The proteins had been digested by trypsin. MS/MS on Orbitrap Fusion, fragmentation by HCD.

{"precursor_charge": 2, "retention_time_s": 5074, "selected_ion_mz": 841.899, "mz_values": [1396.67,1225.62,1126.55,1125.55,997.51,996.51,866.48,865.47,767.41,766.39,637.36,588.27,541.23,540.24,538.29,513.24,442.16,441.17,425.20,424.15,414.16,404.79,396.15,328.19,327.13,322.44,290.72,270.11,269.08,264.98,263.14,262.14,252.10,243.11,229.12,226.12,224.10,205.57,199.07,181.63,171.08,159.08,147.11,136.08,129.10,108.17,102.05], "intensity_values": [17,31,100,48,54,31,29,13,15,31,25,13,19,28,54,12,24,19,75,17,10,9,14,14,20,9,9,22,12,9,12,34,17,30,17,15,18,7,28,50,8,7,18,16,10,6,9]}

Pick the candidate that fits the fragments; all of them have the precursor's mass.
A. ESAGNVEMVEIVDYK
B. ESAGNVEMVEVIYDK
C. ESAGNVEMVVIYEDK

ESAGNVEMVEVIYDK, choice B. The b and y ions that match come to 7 for A, 9 for B and 6 for C.

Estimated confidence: 0.99
Peaks accounted for: a1+ (102.05) | y1-H2O+ (129.10) | imm. Y (136.08) | y1+ (147.11) | int SA (159.08) | b2-H2O+ (199.07) | int VE (229.12) | int AGN (243.11) | y2+ (262.14) | b3-H2O+ (270.11) | b4-H2O+ (327.13) | int VEV (328.19) | y3+ (425.20) | b5-H2O+ (441.17) | b5-NH3+ (442.16) | y4+ (538.29) | b6-H2O+ (540.24) | b6-NH3+ (541.23) | y5+ (637.36) | y6+ (766.39) | y7+ (865.47) | y8+ (996.51) | y9+ (1125.55)